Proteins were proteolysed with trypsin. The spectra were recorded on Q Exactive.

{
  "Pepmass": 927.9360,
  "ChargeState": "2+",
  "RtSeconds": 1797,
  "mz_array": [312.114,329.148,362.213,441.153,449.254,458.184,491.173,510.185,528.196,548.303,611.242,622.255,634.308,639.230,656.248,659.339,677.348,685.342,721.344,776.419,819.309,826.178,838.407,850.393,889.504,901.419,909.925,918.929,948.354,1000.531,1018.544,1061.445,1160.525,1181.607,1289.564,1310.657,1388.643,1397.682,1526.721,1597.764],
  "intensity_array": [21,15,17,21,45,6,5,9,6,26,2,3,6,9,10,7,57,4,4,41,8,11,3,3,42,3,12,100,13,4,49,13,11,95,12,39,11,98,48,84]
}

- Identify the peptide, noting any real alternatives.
  QEAESEYELVEVSTGGK (99%)

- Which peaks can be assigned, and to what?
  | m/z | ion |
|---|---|
| 312.114 | b3-NH3 |
| 329.148 | b3 |
| 458.184 | b4 |
| 528.196 | b5-NH3 |
| 548.303 | y6 |
| 656.248 | b6-H2O |
| 659.339 | y7-H2O |
| 677.348 | y7 |
| 776.419 | y8 |
| 819.309 | b7-H2O |
| 889.504 | y9 |
| 918.929 | p-H2O++ |
| 948.354 | b8-H2O |
| 1000.531 | y10-H2O |
| 1018.544 | y10 |
| 1061.445 | b9-H2O |
| 1160.525 | b10-H2O |
| 1181.607 | y11 |
| 1289.564 | b11-H2O |
| 1310.657 | y12 |
| 1388.643 | b12-H2O |
| 1397.682 | y13 |
| 1526.721 | y14 |
| 1597.764 | y15 |

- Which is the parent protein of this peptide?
  Protein ABCI7, chloroplastic (ABCI7, Q9LQK7), residues 291 to 307; number of other genes with the same peptide: 2.

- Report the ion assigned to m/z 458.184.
  The peak at m/z 458.184 is the ion b4, which here means the first 4 residues (QEAE), charge 1+.

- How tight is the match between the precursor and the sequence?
  Against the calculated m/z of 927.9338, the error is +2.4 ppm.